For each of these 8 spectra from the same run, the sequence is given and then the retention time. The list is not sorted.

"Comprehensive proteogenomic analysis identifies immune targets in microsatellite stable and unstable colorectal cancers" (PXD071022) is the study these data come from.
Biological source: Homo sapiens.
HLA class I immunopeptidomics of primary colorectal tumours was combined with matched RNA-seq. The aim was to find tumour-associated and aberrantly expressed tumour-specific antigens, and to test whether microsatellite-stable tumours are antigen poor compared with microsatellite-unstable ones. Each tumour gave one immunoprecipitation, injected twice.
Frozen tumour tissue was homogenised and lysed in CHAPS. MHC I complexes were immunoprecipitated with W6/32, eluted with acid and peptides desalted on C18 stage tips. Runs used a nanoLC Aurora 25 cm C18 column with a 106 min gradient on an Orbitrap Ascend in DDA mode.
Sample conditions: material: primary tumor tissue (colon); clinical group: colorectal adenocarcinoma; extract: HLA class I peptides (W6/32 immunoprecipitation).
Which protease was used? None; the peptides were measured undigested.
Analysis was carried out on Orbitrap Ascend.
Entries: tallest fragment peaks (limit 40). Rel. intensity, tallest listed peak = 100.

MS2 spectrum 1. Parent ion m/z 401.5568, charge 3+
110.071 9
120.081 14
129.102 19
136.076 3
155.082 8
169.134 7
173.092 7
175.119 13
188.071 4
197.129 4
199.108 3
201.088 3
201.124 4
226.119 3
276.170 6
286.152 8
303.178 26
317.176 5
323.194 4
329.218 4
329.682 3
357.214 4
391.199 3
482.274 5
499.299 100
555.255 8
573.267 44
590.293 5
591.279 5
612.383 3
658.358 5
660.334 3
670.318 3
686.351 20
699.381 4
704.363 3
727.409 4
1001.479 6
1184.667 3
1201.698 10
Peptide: EAFKDIPVQR (99%)
Ions assigned: 120.081 F immonium; 169.134 int(PV-CO); 173.092 a2; 175.119 y1; 197.129 int(PV); 201.088 b2; 276.170 int(FK); 286.152 y2-NH3; 303.178 y2; 357.214 int(KDI); 391.199 int(FKD); 482.274 y4-NH3; 499.299 y4; 573.267 b5-H2O; 591.279 b5; 612.383 y5; 686.351 b6-H2O; 704.363 b6; 727.409 y6
Retention time: 48.1 min

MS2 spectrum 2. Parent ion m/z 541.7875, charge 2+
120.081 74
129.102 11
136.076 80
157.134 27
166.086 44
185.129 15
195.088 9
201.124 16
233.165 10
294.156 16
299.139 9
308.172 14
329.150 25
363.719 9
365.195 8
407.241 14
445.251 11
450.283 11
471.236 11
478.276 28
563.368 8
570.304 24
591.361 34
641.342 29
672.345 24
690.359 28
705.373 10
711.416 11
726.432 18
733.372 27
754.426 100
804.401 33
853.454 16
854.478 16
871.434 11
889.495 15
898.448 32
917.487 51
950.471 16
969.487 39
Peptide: IAVGHIYYF (99%)
Ions assigned: 120.081 F immonium; 136.076 Y immonium; 157.134 a2; 166.086 y1; 185.129 b2; 195.088 int(GH); 294.156 int(VGH); 308.172 int(GHI); 329.150 y2; 365.195 int(AVGH); 407.241 int(VGHI); 450.283 a5; 471.236 int(GHIY); 478.276 b5; 563.368 a6; 591.361 b6; 726.432 a7; 754.426 b7; 889.495 a8; 898.448 y7; 917.487 b8; 969.487 y8
Retention time: 94.3 min

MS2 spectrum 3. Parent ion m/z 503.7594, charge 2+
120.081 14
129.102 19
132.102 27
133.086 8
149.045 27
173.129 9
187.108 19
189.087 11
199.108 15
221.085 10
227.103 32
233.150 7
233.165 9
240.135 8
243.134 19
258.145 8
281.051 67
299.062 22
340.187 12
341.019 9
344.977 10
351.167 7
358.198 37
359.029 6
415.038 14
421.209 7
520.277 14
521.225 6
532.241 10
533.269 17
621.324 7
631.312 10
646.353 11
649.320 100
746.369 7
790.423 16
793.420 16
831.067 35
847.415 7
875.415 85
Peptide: KEYVEPEL (99%)
Ions assigned: 132.102 y1; 199.108 int(EP-CO); 227.103 int(EP); 240.135 b2-H2O; 243.134 y2-H2O; 258.145 b2; 340.187 y3-H2O; 358.198 y3; 421.209 b3; 520.277 b4; 521.225 int(EYVE); 621.324 a5; 631.312 b5-H2O; 649.320 b5; 746.369 b6; 847.415 a7; 875.415 b7
Retention time: 57.8 min

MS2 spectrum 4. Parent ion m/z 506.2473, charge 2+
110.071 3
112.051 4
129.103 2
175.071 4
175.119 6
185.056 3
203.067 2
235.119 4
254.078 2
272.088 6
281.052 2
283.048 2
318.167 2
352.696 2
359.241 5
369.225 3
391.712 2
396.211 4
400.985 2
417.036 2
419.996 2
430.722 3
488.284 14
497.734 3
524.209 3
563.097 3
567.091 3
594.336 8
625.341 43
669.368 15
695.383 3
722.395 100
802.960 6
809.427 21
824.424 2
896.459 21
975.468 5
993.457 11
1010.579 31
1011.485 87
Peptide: DSSPHEALR (99%)
Ions assigned: 110.071 H immonium; 175.071 a2; 175.119 y1; 185.056 b2-H2O; 203.067 b2; 235.119 int(PH); 272.088 b3-H2O; 352.696 y6-H2O++; 359.241 y3; 396.211 y7-H2O++; 488.284 y4; 497.734 precursor-NH3++; 524.209 b5; 625.341 y5; 722.395 y6; 809.427 y7; 896.459 y8; 1011.485 precursor
Probably mixed in: TSETPQPPR [z=2] - 369.225 y3; 594.336 y5; 695.383 y6; 824.424 y7
Retention time: 16.9 min

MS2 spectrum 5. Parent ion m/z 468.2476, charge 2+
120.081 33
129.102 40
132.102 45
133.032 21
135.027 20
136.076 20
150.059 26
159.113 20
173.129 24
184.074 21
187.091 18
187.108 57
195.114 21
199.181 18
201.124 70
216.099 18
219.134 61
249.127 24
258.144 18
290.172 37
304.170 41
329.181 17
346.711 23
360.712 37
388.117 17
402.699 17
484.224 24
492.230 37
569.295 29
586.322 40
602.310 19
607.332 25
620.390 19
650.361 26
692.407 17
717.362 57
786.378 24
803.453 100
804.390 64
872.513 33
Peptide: KESLQMSL (95%)
Ions assigned: 132.102 y1; 201.124 y2-H2O; 219.134 y2; 258.144 b2; 329.181 int(SLQ); 402.699 b7++; 569.295 b5-NH3; 586.322 b5; 717.362 b6; 786.378 b7-H2O; 804.390 b7
Retention time: 65.0 min

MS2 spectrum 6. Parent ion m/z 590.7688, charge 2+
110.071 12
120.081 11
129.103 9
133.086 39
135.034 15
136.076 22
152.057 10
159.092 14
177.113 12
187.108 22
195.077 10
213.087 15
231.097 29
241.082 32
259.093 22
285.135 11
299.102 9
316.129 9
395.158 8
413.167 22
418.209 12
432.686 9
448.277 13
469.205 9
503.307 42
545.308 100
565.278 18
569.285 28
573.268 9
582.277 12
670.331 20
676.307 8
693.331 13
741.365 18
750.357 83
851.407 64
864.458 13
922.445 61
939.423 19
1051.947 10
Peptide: EEATGQFHVY (99%)
Ions assigned: 110.071 H immonium; 120.081 F immonium; 136.076 Y immonium; 231.097 a2; 241.082 b2-H2O; 259.093 b2; 285.135 int(FH); 413.167 b4-H2O; 418.209 y3; 565.278 y4; 676.307 y5-NH3; 693.331 y5; 750.357 y6; 851.407 y7; 922.445 y8
Retention time: 59.7 min

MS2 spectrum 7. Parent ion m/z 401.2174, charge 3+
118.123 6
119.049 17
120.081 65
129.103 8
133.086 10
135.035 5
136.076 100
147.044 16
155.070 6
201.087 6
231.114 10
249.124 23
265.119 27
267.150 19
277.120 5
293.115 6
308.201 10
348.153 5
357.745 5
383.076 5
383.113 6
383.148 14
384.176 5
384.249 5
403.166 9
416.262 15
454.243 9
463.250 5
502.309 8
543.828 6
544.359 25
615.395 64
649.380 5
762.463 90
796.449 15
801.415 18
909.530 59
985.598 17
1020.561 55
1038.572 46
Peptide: YEFFAKRQL (99%)
Ions assigned: 120.081 F immonium; 136.076 Y immonium; 249.124 int(EF-CO); 265.119 a2; 277.120 int(EF); 293.115 b2; 308.201 y5++; 416.262 y3; 544.359 y4; 615.395 y5; 762.463 y6; 909.530 y7; 1020.561 y8-H2O; 1038.572 y8
Retention time: 71.1 min

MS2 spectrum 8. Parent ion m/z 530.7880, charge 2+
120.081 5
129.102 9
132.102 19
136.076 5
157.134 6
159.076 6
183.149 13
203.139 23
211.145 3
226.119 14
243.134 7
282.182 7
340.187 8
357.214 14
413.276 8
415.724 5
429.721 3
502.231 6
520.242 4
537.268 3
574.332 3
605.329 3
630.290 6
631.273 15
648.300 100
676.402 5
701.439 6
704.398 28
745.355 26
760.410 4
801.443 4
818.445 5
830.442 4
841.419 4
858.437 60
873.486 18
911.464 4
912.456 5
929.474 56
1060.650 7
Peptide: KDFEQPLAI (99%)
Ions assigned: 120.081 F immonium; 132.102 y1; 183.149 int(PL-CO); 203.139 y2; 211.145 int(PL); 226.119 b2-H2O; 282.182 int(PLA); 413.276 y4; 429.721 b7++; 502.231 b4-H2O; 520.242 b4; 630.290 b5-H2O; 631.273 b5-NH3; 648.300 b5; 745.355 b6; 830.442 a7; 858.437 b7; 911.464 b8-H2O; 929.474 b8
Retention time: 76.0 min